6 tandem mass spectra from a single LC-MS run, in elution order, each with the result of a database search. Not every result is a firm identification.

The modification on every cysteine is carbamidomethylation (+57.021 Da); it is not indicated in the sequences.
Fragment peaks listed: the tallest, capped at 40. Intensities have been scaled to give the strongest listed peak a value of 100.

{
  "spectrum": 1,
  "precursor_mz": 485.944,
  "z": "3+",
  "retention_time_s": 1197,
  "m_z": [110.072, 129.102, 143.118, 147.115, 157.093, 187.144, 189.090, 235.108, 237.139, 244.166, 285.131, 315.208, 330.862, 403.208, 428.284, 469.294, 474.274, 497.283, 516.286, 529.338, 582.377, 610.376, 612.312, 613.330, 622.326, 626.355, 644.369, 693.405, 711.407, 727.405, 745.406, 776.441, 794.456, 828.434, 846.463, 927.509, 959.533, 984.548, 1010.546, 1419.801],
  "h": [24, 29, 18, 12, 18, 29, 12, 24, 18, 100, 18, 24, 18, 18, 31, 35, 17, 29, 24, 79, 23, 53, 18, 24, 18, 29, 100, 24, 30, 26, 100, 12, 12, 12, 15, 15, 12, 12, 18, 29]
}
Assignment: IVHFITTDTLAPK, 0.99
Chemical formula: C68H110N16O19
Matched intensity: 76%
Precursor neutral mass: 1454.810 Da
Order taken from the database: I1-V2, H3-F4
What each peak is:
644.369	y6
244.166	y2
745.406	y7
529.338	y5
610.376	b5
469.294	a4
428.284	y4
711.407	b6
129.102	y1-H2O
497.283	b4
626.355	y6-H2O
727.405	y7-H2O
110.072	imm H
315.208	y3
613.330	y11-H2O++
693.405	b6-H2O
582.377	a5
622.326	y11++
1010.546	b9-H2O
846.463	y8
927.509	b8
828.434	y8-H2O
147.115	y1
794.456	b7-H2O
959.533	y9

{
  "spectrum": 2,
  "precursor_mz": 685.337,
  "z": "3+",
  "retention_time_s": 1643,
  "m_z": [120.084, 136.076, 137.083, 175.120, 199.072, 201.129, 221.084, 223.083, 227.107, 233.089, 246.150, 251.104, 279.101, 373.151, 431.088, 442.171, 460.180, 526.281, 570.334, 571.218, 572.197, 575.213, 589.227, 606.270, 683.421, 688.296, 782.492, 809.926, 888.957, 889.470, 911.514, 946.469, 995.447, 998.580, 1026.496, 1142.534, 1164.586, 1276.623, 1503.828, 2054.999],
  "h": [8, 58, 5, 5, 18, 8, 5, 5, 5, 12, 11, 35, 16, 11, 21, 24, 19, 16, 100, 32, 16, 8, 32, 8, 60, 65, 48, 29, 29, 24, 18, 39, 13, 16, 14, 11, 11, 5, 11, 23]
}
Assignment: YDGTDLLLHADDKAFFGR, 0.90
Chemical formula: C93H136N24O29
Matched intensity: 18%
Precursor neutral mass: 2052.989 Da
Order taken from the database: Y1-D2, G3-L7, L8-H9, A10-A14, F15-G17
What each peak is:
136.076	imm Y
251.104	a2
279.101	b2
526.281	y4
1026.496	y9
120.084	imm F
1276.623	y11
175.120	y1

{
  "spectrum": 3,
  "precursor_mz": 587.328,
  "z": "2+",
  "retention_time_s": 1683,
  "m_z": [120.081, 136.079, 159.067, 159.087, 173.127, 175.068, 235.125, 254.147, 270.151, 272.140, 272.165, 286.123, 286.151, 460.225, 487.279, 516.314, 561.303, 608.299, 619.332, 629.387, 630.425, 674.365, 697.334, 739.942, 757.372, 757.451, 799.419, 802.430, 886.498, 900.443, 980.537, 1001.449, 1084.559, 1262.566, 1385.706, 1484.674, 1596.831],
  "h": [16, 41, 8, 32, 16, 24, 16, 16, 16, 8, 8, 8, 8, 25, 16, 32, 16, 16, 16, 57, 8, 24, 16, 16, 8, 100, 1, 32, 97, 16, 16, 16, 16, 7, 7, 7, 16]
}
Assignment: SSIEGAIDLLR, 0.90
Chemical formula: C50H88N14O18
Matched intensity: 36%
Precursor neutral mass: 1172.641 Da
Order taken from the database: S1-I3, G5-A6, D8-R11
What each peak is:
757.451	y7
886.498	y8
629.387	y5
516.314	y4

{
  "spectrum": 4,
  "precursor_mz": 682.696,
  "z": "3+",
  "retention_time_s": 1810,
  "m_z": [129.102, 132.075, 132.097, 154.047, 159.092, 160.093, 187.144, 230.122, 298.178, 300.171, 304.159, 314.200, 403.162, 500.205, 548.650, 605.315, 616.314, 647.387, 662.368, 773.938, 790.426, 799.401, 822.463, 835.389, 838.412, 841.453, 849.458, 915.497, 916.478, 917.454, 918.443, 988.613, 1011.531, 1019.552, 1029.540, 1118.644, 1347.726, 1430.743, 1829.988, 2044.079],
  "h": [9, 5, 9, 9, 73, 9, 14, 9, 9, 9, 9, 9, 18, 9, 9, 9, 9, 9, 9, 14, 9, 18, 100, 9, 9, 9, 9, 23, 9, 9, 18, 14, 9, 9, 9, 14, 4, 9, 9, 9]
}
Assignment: SEWPSLTQELIDTGKLTK, 0.60
Precursor neutral mass: 2045.066 Da
What each peak is:
822.463	y15++
159.092	imm W
915.497	y16++
403.162	b3
773.938	y14++
988.613	y9
129.102	y1-H2O
298.178	internal PSL
500.205	b4
1829.988	y16

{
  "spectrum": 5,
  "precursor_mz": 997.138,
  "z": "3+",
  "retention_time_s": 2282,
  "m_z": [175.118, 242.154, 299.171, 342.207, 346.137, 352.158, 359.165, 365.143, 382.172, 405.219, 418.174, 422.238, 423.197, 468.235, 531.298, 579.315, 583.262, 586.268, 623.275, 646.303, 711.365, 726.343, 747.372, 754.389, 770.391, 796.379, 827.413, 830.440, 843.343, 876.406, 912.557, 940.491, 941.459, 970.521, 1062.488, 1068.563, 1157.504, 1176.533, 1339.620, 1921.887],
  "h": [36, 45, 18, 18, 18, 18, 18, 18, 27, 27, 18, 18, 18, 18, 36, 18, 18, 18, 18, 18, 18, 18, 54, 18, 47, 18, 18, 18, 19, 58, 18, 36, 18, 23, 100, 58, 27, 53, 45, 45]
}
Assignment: LQYAFFGIQPQLEDYNWETDINER, 0.99
Chemical formula: C137H193N33O43
Matched intensity: 60%
Precursor neutral mass: 2988.392 Da
Order taken from the database: L1-Q2, A4-F6, P10-D14, I21-E23
What each peak is:
1062.488	y8
876.406	y7
1068.563	b9
747.372	y6
1176.533	y9
770.391	b6
242.154	b2
1339.620	y10
1921.887	y15
175.118	y1
531.298	y4
940.491	b8
405.219	b3
299.171	internal GIQ
646.303	y5
827.413	b7

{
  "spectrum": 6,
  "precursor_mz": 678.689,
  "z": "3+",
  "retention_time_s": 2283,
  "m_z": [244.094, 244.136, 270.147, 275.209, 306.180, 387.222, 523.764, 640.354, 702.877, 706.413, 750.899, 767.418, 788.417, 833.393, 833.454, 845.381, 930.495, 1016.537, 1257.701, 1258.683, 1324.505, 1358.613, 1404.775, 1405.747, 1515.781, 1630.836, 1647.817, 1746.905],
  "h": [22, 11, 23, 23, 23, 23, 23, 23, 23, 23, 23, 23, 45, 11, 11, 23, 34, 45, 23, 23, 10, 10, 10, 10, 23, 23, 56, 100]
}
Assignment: SSIVDQFLQDLNLGNDKK, 0.90
Chemical formula: C88H144N24O31
Matched intensity: 66%
Precursor neutral mass: 2033.045 Da
Order taken from the database: D5-Q6, L8-Q9, D10-L11, N12-D16
What each peak is:
1746.905	y15
1647.817	y14
1016.537	y9
788.417	y7
930.495	y16++
270.147	b3-H2O
275.209	y2
387.222	b4
702.877	y12++
1257.701	y11
1515.781	y13-NH3
1630.836	y14-NH3
244.094	internal DQ
1404.775	y12

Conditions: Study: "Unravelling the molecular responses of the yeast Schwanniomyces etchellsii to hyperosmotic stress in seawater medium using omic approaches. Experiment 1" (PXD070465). Conditions of this sample: organism: Schwanniomyces etchellsii; strain: CECT 11406; material: yeast cells. Digestion protease: trypsin. Recorded on TripleTOF 6600+.